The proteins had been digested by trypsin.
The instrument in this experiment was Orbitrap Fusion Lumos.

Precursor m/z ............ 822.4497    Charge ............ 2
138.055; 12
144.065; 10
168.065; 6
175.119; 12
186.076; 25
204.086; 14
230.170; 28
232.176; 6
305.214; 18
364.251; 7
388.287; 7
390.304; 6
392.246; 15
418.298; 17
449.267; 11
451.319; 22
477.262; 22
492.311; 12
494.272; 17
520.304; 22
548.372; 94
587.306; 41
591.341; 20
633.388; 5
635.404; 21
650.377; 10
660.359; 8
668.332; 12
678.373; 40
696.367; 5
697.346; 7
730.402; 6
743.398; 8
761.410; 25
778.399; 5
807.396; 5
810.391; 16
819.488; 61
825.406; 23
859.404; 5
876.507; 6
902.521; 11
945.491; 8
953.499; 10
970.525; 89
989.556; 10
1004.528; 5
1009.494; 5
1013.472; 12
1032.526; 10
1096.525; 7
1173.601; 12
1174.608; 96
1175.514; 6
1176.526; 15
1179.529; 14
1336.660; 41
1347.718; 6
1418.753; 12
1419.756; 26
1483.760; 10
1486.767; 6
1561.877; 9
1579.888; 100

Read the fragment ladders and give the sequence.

The neutral mass is 1642.885 Da for the 2+ precursor at m/z 822.4497.

The y series goes from the C-terminus, and its starting value is water plus a proton (19.018):
y1 451.319: +432.301 = K(+304.21)
y2 548.372: +97.053 = P
y3 635.404: +87.032 = S
y5 819.488: +184.084 = maybe P + S; order not shown
Gap between the last y ion and the whole peptide (MH+): 824.40 = unidentified residues

The b-ion series, read from the N-terminus, with a start of 1.007 (one proton):
b1 392.246: +391.239 = S with the terminal +304.21
b2 449.267: +57.021 = G
b3 520.304: +71.037 = A
b4 591.341: +71.037 = A
b5 678.373: +87.032 = S
b6 825.406: +147.033 = M(+15.99)
b8 1009.494: +184.088 = maybe P + S; order not shown
b9 1096.525: +87.031 = S
Last b -> MH+ - H2O (whole peptide): 529.36 = maybe K(+304.21) + P; order not shown

These steps get as far as (+304.21)-SGAASM(+15.99)<184.088>SPK(+304.21), leaving the gaps open.

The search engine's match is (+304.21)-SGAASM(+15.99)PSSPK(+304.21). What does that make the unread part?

Gap 184.088 -> PS (184.085)
Its calculated mass is 1642.885 Da, and the precursor gives 1642.885.

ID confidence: confident
Explained peaks:
y1	451.319
y2	548.372
y3	635.404
y5	819.488
b1	392.246
b2	449.267
b3	520.304
b4	591.341
b5	678.373
b6	825.406
b8	1009.494
b9	1096.525
y6-CH4SO	902.521
y7-CH4SO	989.556
b5-H2O	660.359
b6-CH4SO	761.410
b6-H2O	807.396
b8-CH4SO	945.491
b9-CH4SO	1032.526
a1	364.251
a3	492.311
a5	650.377
intact tag	305.214